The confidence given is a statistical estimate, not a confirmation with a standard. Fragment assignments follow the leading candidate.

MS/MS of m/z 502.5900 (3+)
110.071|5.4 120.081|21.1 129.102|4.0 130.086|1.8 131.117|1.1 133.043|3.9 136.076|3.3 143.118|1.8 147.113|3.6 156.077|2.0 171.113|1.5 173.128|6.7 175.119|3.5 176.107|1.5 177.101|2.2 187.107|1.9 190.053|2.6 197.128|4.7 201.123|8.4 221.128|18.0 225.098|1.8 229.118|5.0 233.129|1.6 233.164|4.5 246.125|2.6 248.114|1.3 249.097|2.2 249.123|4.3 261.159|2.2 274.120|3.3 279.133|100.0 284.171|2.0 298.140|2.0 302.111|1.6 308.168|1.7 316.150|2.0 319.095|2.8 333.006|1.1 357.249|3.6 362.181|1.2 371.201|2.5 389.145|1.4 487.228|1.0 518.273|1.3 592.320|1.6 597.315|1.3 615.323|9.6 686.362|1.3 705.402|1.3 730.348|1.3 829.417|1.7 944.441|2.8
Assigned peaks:
- 110.071: Imm-H
- 120.081: Imm-F
- 129.102: y1-H2O
- 130.086: y1-NH3
- 147.113: y1
- 177.101: y3-H2O 2+
- 221.128: a2
- 249.123: b2
- 284.171: y2
- 298.140: internal-SLD-H2O
- 308.168: y5 2+
- 316.150: internal-SLD
- 371.201: y3
- 518.273: y4
- 597.315: y5-H2O
- 615.323: y5
- 730.348: y6
- 829.417: y7
- 944.441: y8
Peptide: TFLSLDVDPFSHK, highly likely
Modified residues: none; Theoretical neutral mass: 1504.7562 Da; Share of listed intensity explained: 32%; Bond coverage: 9 of 12; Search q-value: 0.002; Protein: U6 snRNA phosphodiesterase (SFRICE_000869, A0A2H1VP25); Residues: 206-218; Taxon: Spodoptera frugiperda; Neutral mass: 1504.748 Da; Stretches of unproven order: T1-F2, L3-L5

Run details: The study covers Spodoptera frugiperda and Trichoplusia ni. Sample details: strain: Sf21; material: cells; extract: tryptic peptides, high pH reversed-phase prefractionated; method: MaxQuant Andromeda peak list, HCD FTMS. Digestion of the proteins employed trypsin. Multiply charged fragments may be listed at their singly charged m/z, since the data were charge-deconvoluted.